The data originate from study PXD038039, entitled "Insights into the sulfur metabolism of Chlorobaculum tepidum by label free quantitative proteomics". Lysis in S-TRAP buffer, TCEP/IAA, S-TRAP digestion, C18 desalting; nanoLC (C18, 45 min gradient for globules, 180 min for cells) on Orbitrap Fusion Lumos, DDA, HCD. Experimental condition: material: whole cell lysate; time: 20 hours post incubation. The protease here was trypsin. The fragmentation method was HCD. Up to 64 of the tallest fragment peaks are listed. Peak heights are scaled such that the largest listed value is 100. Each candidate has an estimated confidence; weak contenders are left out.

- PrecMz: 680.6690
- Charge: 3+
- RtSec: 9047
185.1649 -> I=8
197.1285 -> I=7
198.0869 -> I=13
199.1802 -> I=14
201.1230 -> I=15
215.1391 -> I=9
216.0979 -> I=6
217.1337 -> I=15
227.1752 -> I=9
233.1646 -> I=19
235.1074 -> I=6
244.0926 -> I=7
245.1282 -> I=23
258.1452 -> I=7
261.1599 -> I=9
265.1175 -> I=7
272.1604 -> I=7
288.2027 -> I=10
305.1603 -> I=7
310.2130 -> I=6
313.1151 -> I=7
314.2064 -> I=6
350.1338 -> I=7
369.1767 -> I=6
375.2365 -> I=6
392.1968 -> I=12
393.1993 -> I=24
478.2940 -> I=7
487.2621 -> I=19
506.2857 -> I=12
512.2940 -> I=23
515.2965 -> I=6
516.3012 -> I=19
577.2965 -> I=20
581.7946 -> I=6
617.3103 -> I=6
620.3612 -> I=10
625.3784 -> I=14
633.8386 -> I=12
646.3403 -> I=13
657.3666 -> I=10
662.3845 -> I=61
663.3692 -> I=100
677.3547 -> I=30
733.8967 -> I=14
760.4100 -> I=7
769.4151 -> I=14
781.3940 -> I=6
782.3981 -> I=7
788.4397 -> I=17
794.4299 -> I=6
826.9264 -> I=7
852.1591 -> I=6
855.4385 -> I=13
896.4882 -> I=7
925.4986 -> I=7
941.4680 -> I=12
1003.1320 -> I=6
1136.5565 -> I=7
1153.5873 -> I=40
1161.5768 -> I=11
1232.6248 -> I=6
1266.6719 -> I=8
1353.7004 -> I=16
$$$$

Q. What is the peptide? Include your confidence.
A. GTGDGDALSIGGNHYIHTVR - 0.99

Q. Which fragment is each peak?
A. {"y10": 1153.5873, "y12^2": 677.3547, "y4": 512.2940, "y10^2": 577.2965, "y6": 788.4397, "y12": 1353.7004, "y14^2": 769.4151, "y5": 625.3784, "y13^2": 733.8967, "b3-18": 198.0869, "y16^2": 855.4385, "y11^2": 633.8386, "y18^2": 941.4680, "y11": 1266.6719, "int GDA": 244.0926, "b4-18": 313.1151, "y14-18^2": 760.4100, "y15^2": 826.9264, "int SIG": 258.1452, "int ALS": 272.1604, "y7": 925.4986, "y10-17": 1136.5565, "int LSI": 314.2064, "y3": 375.2365, "b3": 216.0979}

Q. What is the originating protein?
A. Alpha oxoglutarate ferredoxin oxidoreductase, beta subunit (CT0162, Q8KG08), residues 95 to 114.

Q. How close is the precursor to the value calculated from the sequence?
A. Theoretical m/z 680.6680; mass error +1.5 ppm.

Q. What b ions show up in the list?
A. b3.

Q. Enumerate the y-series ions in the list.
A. y3, y4, y5, y6, y7, y10, y11, y12, y13, y14, y15, y16 and y18.